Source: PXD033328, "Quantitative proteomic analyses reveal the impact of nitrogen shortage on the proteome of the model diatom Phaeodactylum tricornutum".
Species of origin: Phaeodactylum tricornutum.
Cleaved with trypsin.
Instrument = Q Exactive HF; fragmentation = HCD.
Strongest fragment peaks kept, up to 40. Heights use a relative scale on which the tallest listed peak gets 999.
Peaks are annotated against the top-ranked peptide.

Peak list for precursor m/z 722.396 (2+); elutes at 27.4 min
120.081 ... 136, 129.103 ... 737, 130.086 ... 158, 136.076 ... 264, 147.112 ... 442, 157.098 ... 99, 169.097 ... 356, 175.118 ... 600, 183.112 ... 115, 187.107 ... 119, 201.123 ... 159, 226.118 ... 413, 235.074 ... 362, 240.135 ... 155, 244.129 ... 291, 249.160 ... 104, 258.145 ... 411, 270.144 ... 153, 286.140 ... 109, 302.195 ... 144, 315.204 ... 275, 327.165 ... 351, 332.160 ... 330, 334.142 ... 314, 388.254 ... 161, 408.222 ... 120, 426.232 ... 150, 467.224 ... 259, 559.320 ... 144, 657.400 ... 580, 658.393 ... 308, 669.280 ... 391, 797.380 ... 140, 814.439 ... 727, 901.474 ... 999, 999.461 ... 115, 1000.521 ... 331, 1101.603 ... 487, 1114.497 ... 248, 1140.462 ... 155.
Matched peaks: 175.12 y1 | 559.32 y5 | 814.44 y8 | 901.47 y9 | 1101.60 y11 | 187.11 b2 | 244.13 b3 | 169.10 b2-18 | 226.12 b3-18 | 426.23 b5-18 | 240.14 internal GVT-18 | 258.15 internal GVT
Assignment: VSGVTVSPGTPVTSR, probability 0.99
Molecular formula: C61H106N18O22
Backbone bonds with an ion: 7 of 14
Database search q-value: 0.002
Taxon: Phaeodactylum tricornutum
Neutral mass: 1442.777 Da